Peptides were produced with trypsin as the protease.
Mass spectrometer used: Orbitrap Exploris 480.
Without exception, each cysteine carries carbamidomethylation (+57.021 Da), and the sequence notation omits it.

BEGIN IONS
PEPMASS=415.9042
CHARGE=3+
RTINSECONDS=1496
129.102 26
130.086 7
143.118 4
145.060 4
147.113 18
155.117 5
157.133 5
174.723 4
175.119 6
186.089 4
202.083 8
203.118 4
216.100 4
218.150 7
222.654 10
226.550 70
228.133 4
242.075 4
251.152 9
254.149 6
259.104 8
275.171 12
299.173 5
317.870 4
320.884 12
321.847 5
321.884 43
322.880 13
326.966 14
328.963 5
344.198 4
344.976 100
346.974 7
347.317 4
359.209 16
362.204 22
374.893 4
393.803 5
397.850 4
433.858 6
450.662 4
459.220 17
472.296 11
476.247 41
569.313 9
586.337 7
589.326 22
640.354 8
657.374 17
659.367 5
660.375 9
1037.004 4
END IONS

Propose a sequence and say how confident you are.
* KMVINALNSGAK (prob. 0.99)

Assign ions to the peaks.
129.10 = y1-H2O | 130.09 = y1-NH3 | 147.11 = y1 | 216.10 = int. SGA | 218.15 = y2 | 259.10 = int. NSG | 275.17 = y3 | 299.17 = int. INA | 344.20 = y4-H2O | 359.21 = b3 | 362.20 = y4 | 459.22 = y5-NH3 | 472.30 = b4 | 476.25 = y5 | 569.31 = b5-NH3 | 586.34 = b5 | 589.33 = y6 | 640.35 = b6-NH3 | 657.37 = b6 | 660.38 = y7

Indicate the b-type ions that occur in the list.
b3, b4, b5 and b6.

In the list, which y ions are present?
y1, y2, y3, y4, y5, y6 and y7.

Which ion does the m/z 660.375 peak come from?
Peak at m/z 660.375, assigned y7: the last 7 residues (ALNSGAK), charge 1+.